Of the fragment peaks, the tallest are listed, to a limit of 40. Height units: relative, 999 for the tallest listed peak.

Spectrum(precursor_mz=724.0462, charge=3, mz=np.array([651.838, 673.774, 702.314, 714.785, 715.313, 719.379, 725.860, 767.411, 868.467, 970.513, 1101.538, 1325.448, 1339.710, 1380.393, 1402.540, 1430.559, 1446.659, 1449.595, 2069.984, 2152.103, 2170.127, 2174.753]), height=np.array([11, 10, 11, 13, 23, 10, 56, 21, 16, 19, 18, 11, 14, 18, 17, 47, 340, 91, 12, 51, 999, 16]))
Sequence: TTSNHIK(+86.04)YAVTTGDHGIIR
Est. probability: 40%
Observed mass: 2169.117 Da
Marked peaks: y7 767.41, b7 868.47, b11 2+ 651.84, precursor 2170.13

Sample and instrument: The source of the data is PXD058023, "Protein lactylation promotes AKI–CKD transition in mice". The biological material was derived from Mus musculus. Experimental condition: material: kidney. Proteins were cut into peptides with trypsin. Instrument used: timsTOF Pro. Fragment peaks have been charge-reduced to 1+ wherever their charge could be determined.